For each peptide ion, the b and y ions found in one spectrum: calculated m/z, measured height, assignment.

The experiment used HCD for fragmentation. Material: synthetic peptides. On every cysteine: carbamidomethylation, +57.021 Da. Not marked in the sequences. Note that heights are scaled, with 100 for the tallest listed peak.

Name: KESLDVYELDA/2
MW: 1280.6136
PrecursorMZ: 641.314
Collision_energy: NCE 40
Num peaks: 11
205.082 100 y_2
258.145 26 b_2
287.148 2 b_5^2+
318.166 8 y_3
345.177 10 b_3
458.261 12 b_4
573.288 54 b_5
672.356 80 b_6
835.420 31 b_7
964.462 23 b_8
1077.546 2 b_9

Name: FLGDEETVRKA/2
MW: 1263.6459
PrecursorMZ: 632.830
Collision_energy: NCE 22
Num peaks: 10
261.160 41 b_2
374.251 17 y_3
433.208 19 b_4
502.754 77 y_9^2+
559.296 13 y_10^2+
588.306 34 b_10^2+
703.410 14 y_6
832.452 33 y_7
1004.501 100 y_9
1047.510 20 b_9

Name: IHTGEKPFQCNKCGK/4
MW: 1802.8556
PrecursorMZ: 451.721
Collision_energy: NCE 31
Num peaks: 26
147.113 57 y_1
204.134 34 y_2
251.150 75 b_2
352.198 10 b_3
364.165 49 y_3
380.176 39 y_9^3+
422.874 7 y_10^3+
438.208 6 b_11^3+
455.743 6 b_8^2+
484.896 8 y_12^3+
492.260 16 y_4
518.578 59 y_13^3+
521.234 45 y_8^2+
538.262 36 b_5
553.257 20 b_14^3+
564.264 35 y_14^3+
569.760 100 y_9^2+
599.787 6 b_10^2+
606.303 28 y_5
633.808 16 y_10^2+
698.329 7 y_11^2+
726.840 24 y_12^2+
766.333 24 y_6
894.392 11 y_7
1041.460 11 y_8
1138.513 13 y_9

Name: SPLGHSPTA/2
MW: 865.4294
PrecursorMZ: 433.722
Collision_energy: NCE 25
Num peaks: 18
185.092 36 b_2
191.103 12 y_2
288.155 21 y_3
290.148 2 b_6^2+
298.176 11 b_3
338.674 13 b_7^2+
341.680 9 y_7^2+
355.198 1 b_4
389.198 71 b_8^2+
390.206 100 y_8^2+
492.257 12 b_5
512.246 3 y_5
569.268 33 y_6
579.289 20 b_6
676.341 4 b_7
682.352 50 y_7
777.389 17 b_8
779.405 5 y_8

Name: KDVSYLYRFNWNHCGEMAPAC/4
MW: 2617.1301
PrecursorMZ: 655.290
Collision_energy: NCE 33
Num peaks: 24
179.048 100 y_1
244.129 1 b_2
250.086 14 y_2
343.198 1 b_3
347.138 9 y_3
418.175 1 y_4
430.230 2 b_4
513.274 1 b_8^2+
575.283 1 b_13^3+
593.293 1 b_5
628.626 1 b_14^3+
643.830 1 b_10^2+
647.634 1 b_15^3+
690.648 14 b_16^3+
734.328 4 b_17^3+
758.007 1 b_18^3+
793.891 1 b_12^2+
862.421 2 b_13^2+
869.440 1 b_7
875.356 1 y_14^2+
970.947 1 b_15^2+
1035.468 2 b_16^2+
1100.988 1 b_17^2+
1136.507 1 b_18^2+

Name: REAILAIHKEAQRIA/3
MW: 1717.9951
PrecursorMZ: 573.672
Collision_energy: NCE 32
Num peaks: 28
203.139 2 y_2
292.182 2 b_5^2+
327.700 6 b_6^2+
357.188 2 b_3
359.240 4 y_3
408.240 26 y_7^2+
452.772 30 b_8^2+
470.272 9 b_4
476.770 71 y_8^2+
487.299 9 y_4
516.819 61 b_9^2+
533.312 6 y_9^2+
558.336 39 y_5
568.830 2 y_10^2+
581.341 23 b_10^2+
583.356 18 b_5
625.372 2 y_11^2+
654.393 61 b_6
680.888 6 b_12^2+
687.378 99 y_6
717.433 2 y_13^2+
767.477 100 b_7
781.954 3 y_14^2+
815.473 84 y_7
815.481 84 b_14^2+
904.536 16 b_8
952.532 26 y_8
1065.616 2 y_9

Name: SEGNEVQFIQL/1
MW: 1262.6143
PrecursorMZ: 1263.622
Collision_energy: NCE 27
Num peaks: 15
217.082 4 b_2
260.160 20 y_2
274.103 2 b_3
373.245 11 y_3
388.146 7 b_4
517.189 36 b_5
520.313 6 y_4
616.257 46 b_6
648.372 41 y_5
744.316 50 b_7
747.440 6 y_6
891.384 100 b_8
1004.468 88 b_9
1047.547 4 y_9
1132.527 26 b_10